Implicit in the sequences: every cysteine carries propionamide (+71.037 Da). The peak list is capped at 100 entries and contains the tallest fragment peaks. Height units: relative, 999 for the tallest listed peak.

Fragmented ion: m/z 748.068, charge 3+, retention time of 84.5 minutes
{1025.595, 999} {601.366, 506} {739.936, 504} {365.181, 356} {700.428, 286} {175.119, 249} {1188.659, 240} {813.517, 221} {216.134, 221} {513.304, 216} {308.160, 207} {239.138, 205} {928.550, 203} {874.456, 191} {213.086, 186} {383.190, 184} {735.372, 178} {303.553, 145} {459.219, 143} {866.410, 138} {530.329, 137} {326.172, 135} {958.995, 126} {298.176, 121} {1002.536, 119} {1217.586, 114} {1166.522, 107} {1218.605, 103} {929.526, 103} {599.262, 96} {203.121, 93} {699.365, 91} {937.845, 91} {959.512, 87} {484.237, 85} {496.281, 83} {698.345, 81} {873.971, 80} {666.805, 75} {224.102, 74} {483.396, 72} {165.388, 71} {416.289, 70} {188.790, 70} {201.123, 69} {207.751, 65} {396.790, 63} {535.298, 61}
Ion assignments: 175.119 y1+, 213.086 int. PD, 216.134 int. SK, 239.138 b2+, 298.176 a3+, 308.160 b3-H2O+, 326.172 b3+, 365.181 b4-H2O+, 383.190 b4+, 484.237 int. PSGLE, 496.281 b5+, 513.304 y9++, 530.329 y4+, 601.366 y5+, 700.428 y6+, 813.517 y7+, 873.971 y15++, 928.550 y8+, 1002.536 y18++, 1025.595 y9+, 1188.659 y10+, 1217.586 b11+
Best hit: [+27.9949]-LPSGLEDVSKYPDLVAELLR
ID confidence: 0.90
Close rivals: none
Modifications: formylation on the N-terminus; Theoretical neutral mass: 2241.1893 Da; Explained intensity: 63%; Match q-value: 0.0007; Organism: Bos taurus; Observed mass: 2241.182 Da; Residues the ladder does not order: L1-P2, E6-K10, E17-L19

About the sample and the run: The sample analysed here came from Bos taurus. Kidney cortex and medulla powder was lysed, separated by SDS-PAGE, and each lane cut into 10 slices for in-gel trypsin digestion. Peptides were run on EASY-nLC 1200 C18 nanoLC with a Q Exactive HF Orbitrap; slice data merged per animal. Sample conditions: strain: German Holstein; material: kidney cortex and medulla; medium: total mixed ration, 15% crude protein. Digestion enzyme: trypsin. Acquisition instrument: Q Exactive HF.